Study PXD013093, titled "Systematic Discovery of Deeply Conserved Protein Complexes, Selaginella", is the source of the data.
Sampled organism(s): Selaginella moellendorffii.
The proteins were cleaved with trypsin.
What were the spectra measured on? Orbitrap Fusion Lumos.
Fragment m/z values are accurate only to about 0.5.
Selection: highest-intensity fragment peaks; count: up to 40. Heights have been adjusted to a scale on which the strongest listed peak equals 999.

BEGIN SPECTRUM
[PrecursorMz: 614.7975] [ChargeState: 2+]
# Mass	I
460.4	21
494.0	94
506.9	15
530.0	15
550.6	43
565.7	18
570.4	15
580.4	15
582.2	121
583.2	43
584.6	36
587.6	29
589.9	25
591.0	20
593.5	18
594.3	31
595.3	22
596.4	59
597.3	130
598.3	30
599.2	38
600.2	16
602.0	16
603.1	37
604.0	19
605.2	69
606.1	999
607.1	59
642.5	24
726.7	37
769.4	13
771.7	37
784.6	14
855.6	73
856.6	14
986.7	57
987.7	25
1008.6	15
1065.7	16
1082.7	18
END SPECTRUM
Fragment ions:
y4 460.4
y5 597.3
y6 726.7
y7 855.6
y8 986.7
y8 2+ 494.0
y9 2+ 550.6
precursor-H2O 2+ 606.1
y5 isotope 598.3
y7 isotope 856.6
y8 isotope 987.7
Assignment: EIMEEHALEK
Reliability: confident
Intensity explained: 64%; Cleavages seen: 6 of 9; Order taken from the database: A7-K10